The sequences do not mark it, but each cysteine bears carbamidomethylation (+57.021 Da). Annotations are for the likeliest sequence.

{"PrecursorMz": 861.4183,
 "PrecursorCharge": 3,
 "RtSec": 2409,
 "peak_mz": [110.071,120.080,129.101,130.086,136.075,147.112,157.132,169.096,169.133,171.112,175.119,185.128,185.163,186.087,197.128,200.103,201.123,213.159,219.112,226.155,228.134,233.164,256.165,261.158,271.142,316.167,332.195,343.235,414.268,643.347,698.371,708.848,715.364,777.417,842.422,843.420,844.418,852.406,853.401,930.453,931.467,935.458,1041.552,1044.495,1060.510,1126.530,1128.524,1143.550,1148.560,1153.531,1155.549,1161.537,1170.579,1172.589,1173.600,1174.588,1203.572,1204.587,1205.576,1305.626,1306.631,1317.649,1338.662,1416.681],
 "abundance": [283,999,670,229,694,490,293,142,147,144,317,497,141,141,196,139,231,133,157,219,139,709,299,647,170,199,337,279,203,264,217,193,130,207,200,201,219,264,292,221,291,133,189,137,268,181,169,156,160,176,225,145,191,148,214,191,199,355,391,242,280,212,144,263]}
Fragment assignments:
ion	m/z
y1 +K	147.112
y3 +PV	343.235
y4 +A	414.268
y7 +PHE	777.417
y12	1416.681
y12 2+	708.848
y15 2+ +GPL	842.422
y17 2+ +AD	935.458
y19 2+ +SM	1044.495
y21 2+ +AY	1161.537
b2 +LF	261.158
b3 +A	332.195
y1-H2O	129.101
y1-NH3	130.086
y10-H2O	1172.589
a2	233.164
imm. H	110.071
imm. F	120.080
imm. Y	136.075
y10-H2O M+1	1173.600
Possible identities:
1) LFAYSMADGPLPEHFEPHEAPVK [very likely, 90%]
Modified residues: none
Chemical formula: C120H172N28O34S
Calculated mass: 2581.2311 Da
Explained intensity: 43%
Backbone bonds with an ion: 10 of 22
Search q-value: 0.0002
Neutral mass: 2581.233 Da
Order not fixed by the main ion series: L1-F2, S5-M6, A7-D8, G9-L11, P12-E16, P17-E19, P21-V22

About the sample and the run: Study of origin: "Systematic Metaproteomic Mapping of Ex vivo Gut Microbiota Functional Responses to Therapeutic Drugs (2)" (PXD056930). Recorded for this sample: organism: human gut metagenome; material: feces (ex vivo cultured gut microbiota). The proteins underwent trypsin digestion. The peptide ions were fragmented by HCD; the mass spectrometer was Orbitrap Exploris 480.